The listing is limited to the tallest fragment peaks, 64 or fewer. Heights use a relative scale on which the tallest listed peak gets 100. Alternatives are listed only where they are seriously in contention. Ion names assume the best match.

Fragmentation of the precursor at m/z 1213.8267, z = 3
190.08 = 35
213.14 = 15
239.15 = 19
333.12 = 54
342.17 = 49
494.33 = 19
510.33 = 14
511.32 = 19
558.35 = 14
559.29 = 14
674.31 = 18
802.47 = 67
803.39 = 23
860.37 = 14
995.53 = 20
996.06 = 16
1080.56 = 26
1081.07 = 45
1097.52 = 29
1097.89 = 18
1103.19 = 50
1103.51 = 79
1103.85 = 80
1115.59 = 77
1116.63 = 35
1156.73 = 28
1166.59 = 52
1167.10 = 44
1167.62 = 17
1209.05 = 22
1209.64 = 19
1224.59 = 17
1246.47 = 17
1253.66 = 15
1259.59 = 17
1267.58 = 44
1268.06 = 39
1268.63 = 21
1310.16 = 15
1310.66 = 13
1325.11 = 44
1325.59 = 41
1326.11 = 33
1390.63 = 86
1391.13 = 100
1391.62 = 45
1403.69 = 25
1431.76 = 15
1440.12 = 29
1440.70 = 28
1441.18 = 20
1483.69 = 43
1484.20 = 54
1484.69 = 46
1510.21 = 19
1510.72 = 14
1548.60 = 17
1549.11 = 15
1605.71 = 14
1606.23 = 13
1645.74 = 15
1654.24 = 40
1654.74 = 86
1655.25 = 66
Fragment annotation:
ion	m/z
y6	802.47
y9 +PSE	1115.59
y11 +QC(+57.02)	1403.69
y16^2	995.53
y18^2 +GI	1080.56
y20^2 +GD	1166.59
y22^2 +SD	1267.58
y23^2 +D	1325.11
y24^2 +M	1390.63
y25^2 +V	1440.12
y26^2 +S	1483.69
y27^2 +E	1548.60
y28^2 +D	1605.71
y29^2 +P	1654.24
y29^3	1103.51
y30^3 +C(+57.02)	1156.73
b3 +DGC(+57.02)	333.12
b6 +PDE	674.31
b8 +SV	860.37
y4-NH3	559.29
y4-H2O or y9^2	558.35
y9-H2O or y29-H2O^3	1097.52
y6+i	803.39
y9+i	1116.63
Sequence: DGC(+57.02)PDESVMDSDGDGIRDSLDQC(+57.02)PSEPETWNR (confidence 0.90)
Theoretical neutral mass: 3638.4468 Da
Backbone bonds with an ion: 15 of 31
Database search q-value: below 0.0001
Measured neutral mass: 3638.458 Da
Order not shown by the fragments: D1-G2, S11-D12, G13-D14, G15-I16, R17-D21, Q22-C23, P24-E26, P27-R32

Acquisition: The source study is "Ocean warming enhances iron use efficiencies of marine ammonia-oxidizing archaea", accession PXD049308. The material is from Nitrosopumilus maritimus SCM1. Experimental condition: strain: SCM1; material: whole cells; medium: trace metal clean medium with 1 mM ammonia. The peptides result from digestion with trypsin. The instrument was Orbitrap Fusion. Low-resolution MS/MS; allow 0.5 m/z on fragment masses.